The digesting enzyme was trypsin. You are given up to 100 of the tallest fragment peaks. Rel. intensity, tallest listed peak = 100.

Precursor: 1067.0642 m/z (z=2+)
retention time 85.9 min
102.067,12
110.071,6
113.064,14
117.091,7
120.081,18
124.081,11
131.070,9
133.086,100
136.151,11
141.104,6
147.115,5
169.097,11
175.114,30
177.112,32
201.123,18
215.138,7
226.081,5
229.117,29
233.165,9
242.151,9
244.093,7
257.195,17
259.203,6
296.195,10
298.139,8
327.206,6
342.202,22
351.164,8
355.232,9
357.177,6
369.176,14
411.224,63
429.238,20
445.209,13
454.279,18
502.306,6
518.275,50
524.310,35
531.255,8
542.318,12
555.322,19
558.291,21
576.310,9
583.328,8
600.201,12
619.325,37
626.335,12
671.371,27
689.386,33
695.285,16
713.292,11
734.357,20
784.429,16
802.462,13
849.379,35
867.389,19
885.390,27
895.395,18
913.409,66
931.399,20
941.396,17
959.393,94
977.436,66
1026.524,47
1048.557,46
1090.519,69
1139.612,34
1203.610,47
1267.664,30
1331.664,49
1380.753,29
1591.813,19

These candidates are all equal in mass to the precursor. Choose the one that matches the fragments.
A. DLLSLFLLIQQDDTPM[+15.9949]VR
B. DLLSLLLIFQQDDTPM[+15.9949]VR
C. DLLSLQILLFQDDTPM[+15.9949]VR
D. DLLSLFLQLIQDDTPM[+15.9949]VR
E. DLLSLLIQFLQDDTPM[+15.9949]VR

DLLSLFLQLIQDDTPM[+15.9949]VR, labeled D.

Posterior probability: 0.99
Peak annotations: 120.081 imm F; 201.123 a2; 229.117 b2; 242.151 int. LQ; 244.093 int. QD; 342.202 b3; 355.232 int. LQL; 357.177 int. IQD; 411.224 b4-H2O; 429.238 b4; 445.209 int. TPM[+15.9949]V; 454.279 y4-CH4SO; 502.306 int. LFLQ; 518.275 y4; 524.310 b5-H2O; 542.318 b5; 555.322 y5-CH4SO; 619.325 y5; 671.371 b6-H2O; 689.386 b6; 734.357 y6; 802.462 b7; 849.379 y7; 977.436 y8; 1026.524 y9-CH4SO; 1090.519 y9; 1139.612 y10-CH4SO; 1203.610 y10; 1267.664 y11-CH4SO; 1331.664 y11; 1380.753 y12-CH4SO; 1591.813 y13